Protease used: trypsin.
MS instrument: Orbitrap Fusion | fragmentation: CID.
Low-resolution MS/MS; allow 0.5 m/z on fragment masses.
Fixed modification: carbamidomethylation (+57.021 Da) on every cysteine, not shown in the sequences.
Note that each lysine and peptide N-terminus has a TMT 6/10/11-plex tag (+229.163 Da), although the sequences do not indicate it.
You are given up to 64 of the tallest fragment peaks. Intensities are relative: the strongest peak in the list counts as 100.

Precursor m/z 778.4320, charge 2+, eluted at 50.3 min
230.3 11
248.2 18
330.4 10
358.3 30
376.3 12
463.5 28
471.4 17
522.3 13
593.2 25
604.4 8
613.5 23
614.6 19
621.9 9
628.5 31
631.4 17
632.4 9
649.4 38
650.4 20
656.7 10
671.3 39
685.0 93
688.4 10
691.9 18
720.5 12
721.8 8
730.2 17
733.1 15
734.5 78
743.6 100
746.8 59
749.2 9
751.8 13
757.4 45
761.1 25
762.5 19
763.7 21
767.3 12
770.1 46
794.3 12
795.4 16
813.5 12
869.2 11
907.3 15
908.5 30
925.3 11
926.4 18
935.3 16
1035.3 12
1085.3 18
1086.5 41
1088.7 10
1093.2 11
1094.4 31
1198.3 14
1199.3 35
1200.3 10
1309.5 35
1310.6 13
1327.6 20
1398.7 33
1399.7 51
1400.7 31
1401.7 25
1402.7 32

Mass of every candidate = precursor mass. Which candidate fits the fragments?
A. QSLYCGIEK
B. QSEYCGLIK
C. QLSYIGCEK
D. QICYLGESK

D, i.e. QICYLGESK.

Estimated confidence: 0.99
Matched peaks:
| m/z | ion |
|---|---|
| 330.4 | a1 |
| 358.3 | b1 |
| 376.3 | y1 |
| 463.5 | y2 |
| 471.4 | b2 |
| 613.5 | b3-18 |
| 631.4 | b3 |
| 632.4 | b3 13C |
| 649.4 | y4 |
| 650.4 | y4 13C |
| 762.5 | y5 |